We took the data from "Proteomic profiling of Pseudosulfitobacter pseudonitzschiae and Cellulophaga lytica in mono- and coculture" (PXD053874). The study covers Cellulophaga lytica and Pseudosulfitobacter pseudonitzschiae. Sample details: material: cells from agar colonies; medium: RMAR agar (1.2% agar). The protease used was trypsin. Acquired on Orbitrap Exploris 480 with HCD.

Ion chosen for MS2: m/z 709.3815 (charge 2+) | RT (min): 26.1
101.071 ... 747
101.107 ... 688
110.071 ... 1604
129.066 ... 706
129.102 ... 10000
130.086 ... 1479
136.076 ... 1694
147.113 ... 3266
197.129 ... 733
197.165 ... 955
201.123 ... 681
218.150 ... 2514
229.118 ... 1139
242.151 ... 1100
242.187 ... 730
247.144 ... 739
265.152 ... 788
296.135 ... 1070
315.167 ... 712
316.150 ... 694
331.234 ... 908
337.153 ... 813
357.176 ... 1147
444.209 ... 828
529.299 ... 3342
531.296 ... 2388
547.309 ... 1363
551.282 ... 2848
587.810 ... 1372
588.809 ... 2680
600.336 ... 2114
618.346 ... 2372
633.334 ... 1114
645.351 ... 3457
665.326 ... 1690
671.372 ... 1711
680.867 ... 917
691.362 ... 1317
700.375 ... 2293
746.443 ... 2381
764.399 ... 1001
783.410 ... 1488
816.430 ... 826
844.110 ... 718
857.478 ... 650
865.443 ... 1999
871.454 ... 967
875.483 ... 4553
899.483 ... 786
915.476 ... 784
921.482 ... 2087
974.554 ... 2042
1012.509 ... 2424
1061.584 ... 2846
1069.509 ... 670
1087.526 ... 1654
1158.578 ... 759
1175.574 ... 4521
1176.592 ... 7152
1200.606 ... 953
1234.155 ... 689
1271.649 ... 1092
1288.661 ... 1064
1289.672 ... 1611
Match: GALDSVEKASELAK (confidence 0.99)
Modified residues: none
Elemental formula: C60H104N16O23
Theoretical neutral mass: 1416.7460 Da
Intensity explained: 57%
Bond coverage: 12 of 13
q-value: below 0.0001
Protein: Ferredoxin--NADP reductase (Celly_1975, F0RD96)
Neutral mass: 1416.748 Da
What each peak is:
a2	101.071
K immonium	101.107
b2	129.066
y1-H2O	129.102
y1-NH3	130.086
y1	147.113
y2-NH3	201.123
y2	218.150
int LD	229.118
b3	242.151
int LDS	316.150
y3	331.234
b4	357.176
b5	444.209
y5-H2O	529.299
y10^2	531.296
y5	547.309
y11^2	588.809
y6-H2O	600.336
y6	618.346
y12^2	645.351
y13^2	680.867
parent-H2O^2	700.375
y7	746.443
y8-H2O	857.478
b9	871.454
y8	875.483
y9	974.554
y10	1061.584
b11-H2O	1069.509
b11	1087.526
b12	1200.606
b13	1271.649